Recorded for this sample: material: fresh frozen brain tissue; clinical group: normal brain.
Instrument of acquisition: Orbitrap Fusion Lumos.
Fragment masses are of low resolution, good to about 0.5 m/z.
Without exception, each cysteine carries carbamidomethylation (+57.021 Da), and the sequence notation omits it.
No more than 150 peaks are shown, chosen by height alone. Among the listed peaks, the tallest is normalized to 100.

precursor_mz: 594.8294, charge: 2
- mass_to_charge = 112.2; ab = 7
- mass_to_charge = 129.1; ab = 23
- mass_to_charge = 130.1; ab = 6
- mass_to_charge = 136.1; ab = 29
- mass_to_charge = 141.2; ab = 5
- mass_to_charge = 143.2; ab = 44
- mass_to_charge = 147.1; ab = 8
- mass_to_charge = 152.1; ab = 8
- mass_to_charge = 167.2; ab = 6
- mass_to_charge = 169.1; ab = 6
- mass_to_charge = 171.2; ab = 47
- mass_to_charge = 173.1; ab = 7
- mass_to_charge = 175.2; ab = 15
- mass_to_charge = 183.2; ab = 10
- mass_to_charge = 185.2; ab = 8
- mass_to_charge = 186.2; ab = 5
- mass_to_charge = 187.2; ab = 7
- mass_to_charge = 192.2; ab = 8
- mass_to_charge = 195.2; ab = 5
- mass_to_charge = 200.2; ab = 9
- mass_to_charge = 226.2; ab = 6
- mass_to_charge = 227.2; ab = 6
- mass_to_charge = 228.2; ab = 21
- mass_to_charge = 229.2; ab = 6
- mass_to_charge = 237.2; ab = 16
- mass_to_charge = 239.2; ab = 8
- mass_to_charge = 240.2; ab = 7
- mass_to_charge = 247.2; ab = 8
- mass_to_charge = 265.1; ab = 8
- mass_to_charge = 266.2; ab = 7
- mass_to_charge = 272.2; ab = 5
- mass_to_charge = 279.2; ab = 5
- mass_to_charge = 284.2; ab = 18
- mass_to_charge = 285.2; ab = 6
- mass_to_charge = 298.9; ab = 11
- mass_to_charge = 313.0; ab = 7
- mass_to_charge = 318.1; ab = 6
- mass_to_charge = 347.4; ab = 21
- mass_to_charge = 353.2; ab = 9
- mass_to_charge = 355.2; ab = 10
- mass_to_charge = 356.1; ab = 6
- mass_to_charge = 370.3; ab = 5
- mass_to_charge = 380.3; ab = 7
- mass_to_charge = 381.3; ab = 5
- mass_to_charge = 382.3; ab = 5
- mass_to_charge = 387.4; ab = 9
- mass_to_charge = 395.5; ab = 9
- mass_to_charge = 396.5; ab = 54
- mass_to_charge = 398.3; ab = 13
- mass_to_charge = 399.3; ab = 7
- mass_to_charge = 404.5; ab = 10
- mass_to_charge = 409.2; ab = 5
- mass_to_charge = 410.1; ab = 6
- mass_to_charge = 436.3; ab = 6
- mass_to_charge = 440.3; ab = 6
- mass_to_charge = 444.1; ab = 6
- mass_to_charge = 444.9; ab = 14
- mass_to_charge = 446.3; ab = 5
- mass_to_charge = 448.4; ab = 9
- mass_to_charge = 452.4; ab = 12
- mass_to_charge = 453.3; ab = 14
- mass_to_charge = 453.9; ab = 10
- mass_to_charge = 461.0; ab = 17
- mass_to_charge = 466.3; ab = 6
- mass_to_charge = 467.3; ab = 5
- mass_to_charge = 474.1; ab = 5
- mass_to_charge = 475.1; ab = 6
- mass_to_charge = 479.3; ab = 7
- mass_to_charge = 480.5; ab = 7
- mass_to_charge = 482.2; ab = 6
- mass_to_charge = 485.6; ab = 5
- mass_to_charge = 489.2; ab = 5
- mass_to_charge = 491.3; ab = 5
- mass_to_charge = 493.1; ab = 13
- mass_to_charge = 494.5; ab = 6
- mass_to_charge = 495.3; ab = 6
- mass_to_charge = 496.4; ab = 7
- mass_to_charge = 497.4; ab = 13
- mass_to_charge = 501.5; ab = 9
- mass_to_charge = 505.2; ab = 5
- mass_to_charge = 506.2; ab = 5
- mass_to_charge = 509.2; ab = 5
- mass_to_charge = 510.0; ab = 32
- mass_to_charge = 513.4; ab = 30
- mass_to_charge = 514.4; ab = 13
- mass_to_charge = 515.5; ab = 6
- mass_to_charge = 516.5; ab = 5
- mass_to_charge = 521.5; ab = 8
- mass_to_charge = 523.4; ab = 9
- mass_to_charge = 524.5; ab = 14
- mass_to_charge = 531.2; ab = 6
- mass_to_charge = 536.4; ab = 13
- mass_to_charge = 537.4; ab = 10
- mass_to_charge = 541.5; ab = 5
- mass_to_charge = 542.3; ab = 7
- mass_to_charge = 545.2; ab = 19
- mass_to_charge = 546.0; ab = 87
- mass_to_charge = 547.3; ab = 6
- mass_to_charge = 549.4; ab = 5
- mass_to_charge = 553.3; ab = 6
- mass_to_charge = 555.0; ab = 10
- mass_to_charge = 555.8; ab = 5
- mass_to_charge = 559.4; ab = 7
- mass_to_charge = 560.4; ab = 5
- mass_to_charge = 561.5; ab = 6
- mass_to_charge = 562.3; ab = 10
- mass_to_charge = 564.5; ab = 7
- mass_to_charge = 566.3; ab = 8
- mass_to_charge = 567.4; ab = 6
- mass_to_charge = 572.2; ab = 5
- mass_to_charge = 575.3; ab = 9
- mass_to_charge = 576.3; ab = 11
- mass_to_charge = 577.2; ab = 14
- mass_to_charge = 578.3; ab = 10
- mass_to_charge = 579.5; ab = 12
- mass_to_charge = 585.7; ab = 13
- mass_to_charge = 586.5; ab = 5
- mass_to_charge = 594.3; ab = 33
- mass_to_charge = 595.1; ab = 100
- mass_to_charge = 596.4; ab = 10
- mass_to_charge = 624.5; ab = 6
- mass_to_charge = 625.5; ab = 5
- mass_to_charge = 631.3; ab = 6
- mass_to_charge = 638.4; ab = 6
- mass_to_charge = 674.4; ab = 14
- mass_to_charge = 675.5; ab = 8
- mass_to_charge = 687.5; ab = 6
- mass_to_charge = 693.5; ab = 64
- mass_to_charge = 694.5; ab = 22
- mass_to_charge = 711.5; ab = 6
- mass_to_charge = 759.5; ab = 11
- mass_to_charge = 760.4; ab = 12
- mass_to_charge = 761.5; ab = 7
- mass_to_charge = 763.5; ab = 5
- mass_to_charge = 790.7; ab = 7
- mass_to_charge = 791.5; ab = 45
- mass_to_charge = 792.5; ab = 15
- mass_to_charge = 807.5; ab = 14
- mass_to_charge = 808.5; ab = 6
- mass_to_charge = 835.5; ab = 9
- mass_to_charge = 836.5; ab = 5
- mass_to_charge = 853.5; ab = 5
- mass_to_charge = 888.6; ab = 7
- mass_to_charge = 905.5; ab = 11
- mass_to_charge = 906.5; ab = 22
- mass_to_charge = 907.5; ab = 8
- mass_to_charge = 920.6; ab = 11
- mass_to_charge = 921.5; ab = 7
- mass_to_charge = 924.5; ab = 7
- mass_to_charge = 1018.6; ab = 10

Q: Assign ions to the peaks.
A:
175.2 y1 +R
513.4 y4 +PIK
791.5 y6 +PT[+79.9663]
396.5 y6++
905.5 y7 +N
453.3 y7++
1018.6 y8 +L
510.0 y8++
559.4 y9++ +V
171.2 b2 +AV
284.2 b3 +L
398.3 b4 +N
496.4 y4-NH3
693.5 y6-H3PO4
807.5 y7-H3PO4
920.6 y8-H3PO4
380.3 b4-H2O
143.2 a2
370.3 a4
546.0 p-H3PO4++
514.4 y4 isotope
792.5 y6 isotope
808.5 y7-H3PO4 isotope
921.5 y8-H3PO4 isotope

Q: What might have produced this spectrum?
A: AVLNPT[+79.9663]PIKR (prob. 99%)

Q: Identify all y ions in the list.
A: y1, y4, y6, y7, y8 and y9.

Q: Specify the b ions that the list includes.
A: b2, b3 and b4.

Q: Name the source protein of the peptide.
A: Rho-related GTP-binding protein RhoG (RHOG, P84095), residues 175 to 184.